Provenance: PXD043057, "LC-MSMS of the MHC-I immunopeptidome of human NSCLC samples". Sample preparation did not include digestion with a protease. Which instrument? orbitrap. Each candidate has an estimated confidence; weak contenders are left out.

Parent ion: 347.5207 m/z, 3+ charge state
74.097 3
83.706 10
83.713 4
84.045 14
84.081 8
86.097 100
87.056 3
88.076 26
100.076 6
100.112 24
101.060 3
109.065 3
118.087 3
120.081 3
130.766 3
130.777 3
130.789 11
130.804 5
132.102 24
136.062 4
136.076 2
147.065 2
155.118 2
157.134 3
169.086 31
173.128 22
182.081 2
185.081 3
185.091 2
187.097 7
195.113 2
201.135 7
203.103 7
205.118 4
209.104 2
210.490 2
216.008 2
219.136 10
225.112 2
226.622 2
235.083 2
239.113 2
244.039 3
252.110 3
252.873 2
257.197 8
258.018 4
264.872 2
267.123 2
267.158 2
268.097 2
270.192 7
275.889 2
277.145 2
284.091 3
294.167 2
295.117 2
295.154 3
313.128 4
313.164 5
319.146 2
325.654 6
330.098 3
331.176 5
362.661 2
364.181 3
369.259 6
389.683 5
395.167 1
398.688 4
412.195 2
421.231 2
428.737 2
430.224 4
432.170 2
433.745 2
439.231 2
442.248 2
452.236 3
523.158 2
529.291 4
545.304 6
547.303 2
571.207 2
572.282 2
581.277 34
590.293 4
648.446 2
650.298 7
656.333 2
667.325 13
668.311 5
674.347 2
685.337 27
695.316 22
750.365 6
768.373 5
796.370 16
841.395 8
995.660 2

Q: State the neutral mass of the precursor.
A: The m/z less the proton mass (1.00728), all multiplied by 3, is 1039.540 Da.

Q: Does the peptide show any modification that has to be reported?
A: Modifications to report: none.

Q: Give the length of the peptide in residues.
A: 9 residues long.

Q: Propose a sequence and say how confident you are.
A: RHSAESQIL
Confidence: near certain, 99%

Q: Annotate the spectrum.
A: 132.10 -> y1 | 294.17 -> b2 | 452.24 -> b4 | 226.62 -> b4^2+ | 581.28 -> b5 | 668.31 -> b6 | 796.37 -> b7 | 398.69 -> b7^2+ | 650.30 -> b6-18 | 325.65 -> b6-18^2+ | 389.68 -> b7-18^2+ | 768.37 -> a7 | 84.05 -> immonium E-18 | 86.10 -> immonium L/I

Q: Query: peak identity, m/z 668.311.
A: The peak at m/z 668.311 is assigned to b6, which represents the first 6 residues (RHSAES), charge 1+.